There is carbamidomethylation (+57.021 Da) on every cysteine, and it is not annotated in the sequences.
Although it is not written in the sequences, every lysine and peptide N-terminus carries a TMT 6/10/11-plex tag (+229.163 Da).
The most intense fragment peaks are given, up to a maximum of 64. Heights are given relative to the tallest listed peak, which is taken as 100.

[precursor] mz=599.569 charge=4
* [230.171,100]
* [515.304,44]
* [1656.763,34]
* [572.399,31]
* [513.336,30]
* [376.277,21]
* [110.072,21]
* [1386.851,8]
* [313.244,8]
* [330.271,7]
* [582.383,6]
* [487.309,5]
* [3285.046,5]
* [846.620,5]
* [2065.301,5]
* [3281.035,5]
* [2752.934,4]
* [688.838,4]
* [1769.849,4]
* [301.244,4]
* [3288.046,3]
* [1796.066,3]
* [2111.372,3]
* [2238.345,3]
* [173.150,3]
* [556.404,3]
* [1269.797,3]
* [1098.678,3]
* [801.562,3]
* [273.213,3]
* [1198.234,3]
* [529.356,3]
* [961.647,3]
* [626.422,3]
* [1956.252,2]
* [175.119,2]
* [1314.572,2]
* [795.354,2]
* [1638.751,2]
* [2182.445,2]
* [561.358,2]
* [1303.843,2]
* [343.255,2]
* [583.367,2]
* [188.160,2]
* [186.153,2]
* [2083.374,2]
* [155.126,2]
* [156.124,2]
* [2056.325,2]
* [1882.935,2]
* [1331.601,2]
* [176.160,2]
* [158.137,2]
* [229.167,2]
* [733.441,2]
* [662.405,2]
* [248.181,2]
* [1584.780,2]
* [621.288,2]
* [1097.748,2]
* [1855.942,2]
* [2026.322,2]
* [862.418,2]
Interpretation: SCGSSSHENRPLDLLHK
Match confidence: probable
Modified residues: only the fixed ones; Calculated monoisotopic mass: 2394.2480 Da; Share of listed intensity explained: 50%; Bond coverage: 7 of 16; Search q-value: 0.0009; From protein: E3 ubiquitin-protein ligase HUWE1 (HUWE1, Q7Z6Z7); Protein positions: 3258-3274; Protein's organism: Homo sapiens; Measured neutral mass: 2394.247 Da
Interpreted peaks: 110.07 is immonium H | 230.17 is tag ion | 376.28 is y1 | 513.34 is y2 | 621.29 is b4 | 626.42 is y3 | 795.35 is b6 | 1314.57 is b10-NH3 | 1331.60 is b10 | 1638.75 is b13-H2O | 1656.76 is b13 | 1769.85 is b14 | 1882.94 is b15

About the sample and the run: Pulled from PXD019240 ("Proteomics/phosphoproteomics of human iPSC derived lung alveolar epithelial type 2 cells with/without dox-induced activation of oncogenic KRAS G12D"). The biological material was derived from Homo sapiens. Experimental condition: strain: iPSC line with NKX2-1 GFP and SFTPC tdTomato reporters; material: iPSC-derived alveolar epithelial type 2 cells; genotype: doxycycline-inducible KRAS G12D in AAVS1; extract: whole proteome; tmt mix: doxycycline vs vehicle. The digest was prepared with trypsin. The data come from Q Exactive HF-X. The peak lists were processed by MaxQuant, which moves fragments of known charge to their 1+ m/z.